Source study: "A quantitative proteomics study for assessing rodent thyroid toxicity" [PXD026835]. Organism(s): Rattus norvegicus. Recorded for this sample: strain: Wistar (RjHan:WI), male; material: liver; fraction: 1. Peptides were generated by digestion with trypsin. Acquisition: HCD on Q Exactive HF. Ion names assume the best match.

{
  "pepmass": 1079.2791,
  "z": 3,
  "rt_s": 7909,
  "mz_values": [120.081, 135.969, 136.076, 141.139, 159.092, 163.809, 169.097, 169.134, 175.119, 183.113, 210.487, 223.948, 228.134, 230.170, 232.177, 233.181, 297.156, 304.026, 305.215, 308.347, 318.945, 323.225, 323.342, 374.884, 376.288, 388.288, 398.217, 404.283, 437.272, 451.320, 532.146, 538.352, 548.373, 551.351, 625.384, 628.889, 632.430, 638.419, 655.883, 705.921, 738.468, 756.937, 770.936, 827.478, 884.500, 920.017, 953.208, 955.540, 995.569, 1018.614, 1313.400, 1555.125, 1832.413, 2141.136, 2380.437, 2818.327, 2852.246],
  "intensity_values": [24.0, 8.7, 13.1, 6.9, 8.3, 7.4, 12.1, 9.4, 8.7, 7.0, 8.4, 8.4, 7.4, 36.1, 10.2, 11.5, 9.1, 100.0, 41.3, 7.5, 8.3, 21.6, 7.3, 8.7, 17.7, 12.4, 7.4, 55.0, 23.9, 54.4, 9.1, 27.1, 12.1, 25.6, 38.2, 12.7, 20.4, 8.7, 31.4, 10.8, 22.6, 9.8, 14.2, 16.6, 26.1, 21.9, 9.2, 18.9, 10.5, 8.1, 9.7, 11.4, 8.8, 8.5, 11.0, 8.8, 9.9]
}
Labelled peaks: {"404.283": "b1", "451.320": "y1", "305.215": "whole tag", "625.384": "y3", "655.883": "b6^2", "538.352": "y2", "884.500": "b10^2", "551.351": "b2", "120.081": "imm F", "738.468": "y4", "920.017": "b11^2", "955.540": "b12^2", "376.288": "a1", "827.478": "b9^2", "770.936": "b8^2", "995.569": "y7", "228.134": "int. LN"}
Sequence: (tmtpro)-VFPDK(tmtpro)DVMLNAAFALAADISSK(tmtpro) (99%)
Mods: a TMTpro tag on the N-terminus, a TMTpro tag on K5 and a TMTpro tag on K22; Formula: C129[13C]21H242N28[15N]6O41S; Monoisotopic mass: 3234.8144 Da; Precursor error: +0.3 ppm; Intensity explained: 46%; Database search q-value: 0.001; Protein: Delta(3,5)-Delta(2,4)-dienoyl-CoA isomerase, mitochondrial (Ech1, Q62651); Location: 245-266; Order not fixed by the main ion series: P3-D6, V7-M8, F13-L15, A16-D18